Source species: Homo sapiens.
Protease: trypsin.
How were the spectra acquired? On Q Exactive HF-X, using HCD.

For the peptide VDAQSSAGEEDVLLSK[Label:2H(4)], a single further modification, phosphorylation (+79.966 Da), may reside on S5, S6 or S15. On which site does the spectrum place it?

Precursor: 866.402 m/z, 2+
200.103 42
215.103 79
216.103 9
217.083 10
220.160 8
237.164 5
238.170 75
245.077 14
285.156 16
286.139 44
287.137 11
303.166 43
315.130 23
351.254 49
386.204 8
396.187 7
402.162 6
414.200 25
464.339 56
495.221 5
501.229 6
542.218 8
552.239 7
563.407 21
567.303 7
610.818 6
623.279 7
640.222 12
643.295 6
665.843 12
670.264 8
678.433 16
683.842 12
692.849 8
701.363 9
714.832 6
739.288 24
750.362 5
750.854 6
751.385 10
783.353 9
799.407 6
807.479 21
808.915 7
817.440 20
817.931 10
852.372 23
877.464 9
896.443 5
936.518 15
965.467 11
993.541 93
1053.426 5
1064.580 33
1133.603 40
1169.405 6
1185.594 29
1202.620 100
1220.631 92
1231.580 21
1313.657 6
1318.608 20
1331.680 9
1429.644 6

It is on S6, making the peptide VDAQSS[Phospho]AGEEDVLLSK[Label:2H(4)]. Compatible with b5 at 501.229 and y11 at 1231.580: S6. Not compatible: S5. When tested against y2 at 238.170, y4 at 464.339 and y9 at 993.541, the placement at S6 holds and the placement at S15 does not.

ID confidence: 0.99
Assignments:
200.10 → internal AQ
215.10 → b2
217.08 → internal ED-CO
220.16 → y2-H2O
238.17 → y2
245.08 → internal ED
286.14 → b3
287.14 → internal AQS
315.13 → internal DAQ
351.25 → y3
386.20 → a4
396.19 → b4-H2O
402.16 → internal DAQS
414.20 → b4
464.34 → y4
501.23 → b5
563.41 → y5
567.30 → y11-H3PO4^2
610.82 → y12-H3PO4^2
678.43 → y6
714.83 → y13-H2O^2
807.48 → y7
936.52 → y8
993.54 → y9
1064.58 → y10
1133.60 → y11-H3PO4
1169.41 → b11
1220.63 → y12-H3PO4
1231.58 → y11
1318.61 → y12
1429.64 → y13-NH3